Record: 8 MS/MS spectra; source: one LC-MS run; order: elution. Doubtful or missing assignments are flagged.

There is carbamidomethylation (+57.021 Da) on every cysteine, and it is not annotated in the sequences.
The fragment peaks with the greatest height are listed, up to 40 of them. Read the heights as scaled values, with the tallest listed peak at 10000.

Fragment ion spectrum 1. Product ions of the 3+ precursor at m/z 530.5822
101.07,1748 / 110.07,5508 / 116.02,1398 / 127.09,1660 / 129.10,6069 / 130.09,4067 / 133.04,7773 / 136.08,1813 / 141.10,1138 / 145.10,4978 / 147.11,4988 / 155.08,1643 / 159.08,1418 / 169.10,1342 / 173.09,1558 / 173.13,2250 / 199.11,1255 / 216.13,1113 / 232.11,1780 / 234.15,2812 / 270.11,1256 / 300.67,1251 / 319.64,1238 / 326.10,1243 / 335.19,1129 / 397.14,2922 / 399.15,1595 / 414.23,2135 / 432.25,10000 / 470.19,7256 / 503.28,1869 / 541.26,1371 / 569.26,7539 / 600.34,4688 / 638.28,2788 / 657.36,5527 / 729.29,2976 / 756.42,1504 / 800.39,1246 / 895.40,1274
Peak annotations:
- 129.10: y1-H2O
- 130.09: y1-NH3
- 133.04: imm(C(cam))
- 136.08: imm(Y)
- 145.10: a2
- 147.11: y1
- 155.08: b2-H2O
- 173.09: b2
- 895.40: y7
Candidates, best first:
#1 TASASLYDTDCTRK via the M+1 peak | 0.55
Observed mass: 1588.725 Da (M+1 peak)

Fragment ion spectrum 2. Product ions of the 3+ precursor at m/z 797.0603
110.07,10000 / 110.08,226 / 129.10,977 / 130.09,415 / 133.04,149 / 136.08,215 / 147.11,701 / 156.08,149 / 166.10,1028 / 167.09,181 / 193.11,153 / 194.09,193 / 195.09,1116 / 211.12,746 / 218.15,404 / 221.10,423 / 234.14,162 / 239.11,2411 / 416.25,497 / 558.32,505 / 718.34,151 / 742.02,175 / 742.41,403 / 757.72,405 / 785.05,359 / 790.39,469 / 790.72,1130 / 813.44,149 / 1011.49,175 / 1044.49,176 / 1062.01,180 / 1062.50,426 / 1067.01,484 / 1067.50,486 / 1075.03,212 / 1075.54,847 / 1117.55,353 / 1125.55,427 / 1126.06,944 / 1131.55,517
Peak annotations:
- 110.07: imm(H)
- 129.10: y1-H2O
- 130.09: y1-NH3
- 133.04: imm(C(cam))
- 147.11: y1
- 211.12: a2
- 218.15: y2
- 221.10: b2-H2O
- 239.11: b2
- 416.25: y4
- 790.39: prec-H2O 3+
- 790.72: prec-NH3 3+
- 1075.03: y20 2+
- 1075.54: y20 2+ isotope
- 1125.55: y21 2+
- 1126.06: y21 2+ isotope
Candidates, best first:
#1 HTSALCNSCRLASARTANPTAK via the M+2 peak | 0.60
Observed mass: 2388.159 Da (M+2 peak)

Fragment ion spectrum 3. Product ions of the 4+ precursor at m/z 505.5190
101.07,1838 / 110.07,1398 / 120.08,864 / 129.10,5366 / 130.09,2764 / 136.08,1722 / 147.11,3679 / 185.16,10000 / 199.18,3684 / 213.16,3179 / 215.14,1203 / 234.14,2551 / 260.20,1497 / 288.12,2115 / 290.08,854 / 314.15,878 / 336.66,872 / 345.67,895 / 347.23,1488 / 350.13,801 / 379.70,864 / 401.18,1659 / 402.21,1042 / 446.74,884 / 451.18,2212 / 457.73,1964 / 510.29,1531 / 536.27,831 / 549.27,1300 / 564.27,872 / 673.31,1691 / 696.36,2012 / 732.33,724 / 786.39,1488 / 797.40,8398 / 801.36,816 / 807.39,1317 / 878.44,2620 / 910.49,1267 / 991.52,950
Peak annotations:
- 101.07: imm(Q)
- 110.07: imm(H)
- 129.10: y1-H2O
- 130.09: y1-NH3
- 136.08: imm(Y)
- 147.11: y1
- 199.18: a2
- 260.20: y2
- 402.21: y7-H2O 2+
- 549.27: y4
- 878.44: y8
- 991.52: y9
Candidates, best first:
#1 LLESRYHQIGSGKCEIK via the M+1 peak | 0.90
From protein: Heterogeneous nuclear ribonucleoprotein D-like (Hnrnpdl, Q9Z130)
Taxon: Mus musculus
Observed mass: 2018.047 Da (M+1 peak)
Order taken from the database: L1-Q8, G10-K13, C14-E15

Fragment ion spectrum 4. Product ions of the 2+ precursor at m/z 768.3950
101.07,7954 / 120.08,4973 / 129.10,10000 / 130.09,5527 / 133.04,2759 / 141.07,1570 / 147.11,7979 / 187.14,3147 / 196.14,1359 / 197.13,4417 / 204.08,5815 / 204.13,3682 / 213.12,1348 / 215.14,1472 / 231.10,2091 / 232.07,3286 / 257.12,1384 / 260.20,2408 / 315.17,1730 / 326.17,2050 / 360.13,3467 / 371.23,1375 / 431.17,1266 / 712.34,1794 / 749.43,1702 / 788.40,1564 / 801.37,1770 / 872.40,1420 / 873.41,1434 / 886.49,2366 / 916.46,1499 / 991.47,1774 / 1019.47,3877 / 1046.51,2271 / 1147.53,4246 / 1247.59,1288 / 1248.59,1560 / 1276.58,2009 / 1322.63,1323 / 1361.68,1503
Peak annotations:
- 101.07: imm(Q)
- 120.08: imm(F)
- 129.10: y1-H2O
- 130.09: y1-NH3
- 133.04: a1
- 147.11: y1
- 204.08: a2
- 232.07: b2
- 257.12: int. QQ
- 260.20: y2
- 360.13: b3
- 371.23: y3-NH3
- 431.17: b4
- 801.37: b7
- 872.40: b8
- 873.41: b8 isotope
- 991.47: a9
- 1019.47: b9
- 1147.53: b10
Candidates, best first:
#1 CAQAVRDAFQQIK via the M+1 peak | 0.99
From protein: Dipeptidyl peptidase 2 (Dpp7, Q9ET22)
Taxon: Mus musculus
Observed mass: 1534.775 Da (M+1 peak)
Order taken from the database: C1-A2, V5-D7

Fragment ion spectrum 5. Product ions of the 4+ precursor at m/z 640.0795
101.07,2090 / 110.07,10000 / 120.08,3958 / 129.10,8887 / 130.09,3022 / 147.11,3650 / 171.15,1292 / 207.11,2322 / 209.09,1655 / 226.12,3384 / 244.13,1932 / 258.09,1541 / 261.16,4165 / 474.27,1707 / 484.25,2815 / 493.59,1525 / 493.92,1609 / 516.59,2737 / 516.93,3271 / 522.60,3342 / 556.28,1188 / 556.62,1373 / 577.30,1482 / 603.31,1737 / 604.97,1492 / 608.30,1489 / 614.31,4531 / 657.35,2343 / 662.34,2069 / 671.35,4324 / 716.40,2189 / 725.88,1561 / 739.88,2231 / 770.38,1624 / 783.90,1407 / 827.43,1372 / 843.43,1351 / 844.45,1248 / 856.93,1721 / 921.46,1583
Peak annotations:
- 101.07: a1
- 110.07: imm(H)
- 120.08: imm(F)
- 129.10: y1-H2O
- 130.09: y1-NH3
- 147.11: y1
- 244.13: y2-NH3
- 261.16: y2
- 474.27: y4
- 493.59: b12 3+
- 493.92: b12 3+ isotope
- 522.60: b13 3+
- 603.31: y5
- 614.31: b15 3+
- 662.34: b11-H2O 2+
- 671.35: b11 2+
- 716.40: y6
- 739.88: b12 2+
- 770.38: b6
- 827.43: y7-NH3
- 844.45: y7
- 856.93: b14 2+
Candidates, best first:
#1 QREQLDRIQSSHSFQLENVNK via the M+1 peak | 0.99
From protein: Golgi membrane protein 1 (Golm1, Q91XA2)
Taxon: Mus musculus
Observed mass: 2556.289 Da (M+1 peak)
Order taken from the database: Q1-D6, R7-S11, N18-V19

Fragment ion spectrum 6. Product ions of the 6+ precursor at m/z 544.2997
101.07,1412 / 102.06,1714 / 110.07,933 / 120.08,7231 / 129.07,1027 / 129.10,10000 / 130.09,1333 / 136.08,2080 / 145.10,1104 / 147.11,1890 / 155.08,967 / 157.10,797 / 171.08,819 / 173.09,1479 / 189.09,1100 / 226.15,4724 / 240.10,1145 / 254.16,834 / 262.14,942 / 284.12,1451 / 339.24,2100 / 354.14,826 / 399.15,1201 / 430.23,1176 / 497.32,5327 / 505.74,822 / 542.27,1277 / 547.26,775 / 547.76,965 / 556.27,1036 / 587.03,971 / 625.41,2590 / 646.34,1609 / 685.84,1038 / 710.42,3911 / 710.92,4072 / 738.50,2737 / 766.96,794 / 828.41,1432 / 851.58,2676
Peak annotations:
- 101.07: a1
- 102.06: imm(E)
- 129.10: y1-H2O
- 130.09: y1-NH3
- 147.11: y1
- 226.15: y2-H2O
- 240.10: b2-NH3
- 284.12: int. PGE
- 339.24: int. PKI
- 354.14: b3-NH3
- 399.15: int. PGED
- 497.32: y4
- 505.74: b9-H2O 2+
- 556.27: b10-H2O 2+
- 625.41: y5
- 710.42: y13 2+
- 710.92: y13 2+ isotope
- 738.50: y6
- 766.96: y14 2+
- 851.58: y7
Candidates, best first:
#1 QQNQASRSQTATAEPKIPGEDAVLLKPRPK via the M+2 peak | 0.85
From protein: ATP-binding cassette sub-family C member 3 (Abcc3, B2RX12)
Taxon: Mus musculus
Observed mass: 3259.755 Da (M+2 peak)
Order taken from the database: Q1-K16, P18-V23, P27-P29

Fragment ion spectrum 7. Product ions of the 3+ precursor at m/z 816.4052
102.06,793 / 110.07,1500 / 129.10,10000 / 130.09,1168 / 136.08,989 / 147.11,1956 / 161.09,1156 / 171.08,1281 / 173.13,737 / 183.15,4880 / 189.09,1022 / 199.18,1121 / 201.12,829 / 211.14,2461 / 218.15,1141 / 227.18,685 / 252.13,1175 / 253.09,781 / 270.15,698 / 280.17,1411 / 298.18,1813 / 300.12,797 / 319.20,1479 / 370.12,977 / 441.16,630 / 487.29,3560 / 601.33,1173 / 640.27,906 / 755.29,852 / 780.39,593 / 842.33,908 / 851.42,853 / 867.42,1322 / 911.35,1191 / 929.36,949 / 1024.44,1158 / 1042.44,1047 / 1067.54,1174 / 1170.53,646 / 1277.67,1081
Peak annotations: no ion series assigned
Candidates, best first: no confident match
Observed mass: 2446.194 Da

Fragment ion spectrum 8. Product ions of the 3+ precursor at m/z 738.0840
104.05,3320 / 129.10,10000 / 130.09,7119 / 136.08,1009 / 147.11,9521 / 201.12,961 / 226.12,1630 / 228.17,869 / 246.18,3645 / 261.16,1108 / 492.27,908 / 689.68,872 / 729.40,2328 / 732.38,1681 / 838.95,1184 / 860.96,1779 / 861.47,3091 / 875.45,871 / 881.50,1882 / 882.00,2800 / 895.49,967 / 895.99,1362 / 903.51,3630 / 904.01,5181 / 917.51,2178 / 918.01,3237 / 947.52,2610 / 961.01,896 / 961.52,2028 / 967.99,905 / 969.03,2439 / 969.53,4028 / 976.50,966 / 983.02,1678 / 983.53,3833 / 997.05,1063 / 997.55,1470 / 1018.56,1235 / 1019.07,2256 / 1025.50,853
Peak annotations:
- 104.05: imm(M)
- 129.10: y1-H2O
- 130.09: y1-NH3
- 147.11: y1
- 228.17: y2-H2O
- 246.18: y2
- 860.96: b16 2+
- 861.47: b16 2+ isotope
- 917.51: b17 2+
- 918.01: b17 2+ isotope
- 983.02: b18 2+
- 983.53: b18 2+ isotope
- 997.55: y18-H2O 2+
Candidates, best first:
#1 TPINRNQLTQNRGLGGIMVK via the M+2 peak | 0.60
Observed mass: 2211.230 Da (M+2 peak)

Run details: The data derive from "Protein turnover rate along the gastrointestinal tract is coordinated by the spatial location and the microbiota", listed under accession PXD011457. Species sampled: Mus musculus. Digestion protease: trypsin. Fragmentation = HCD.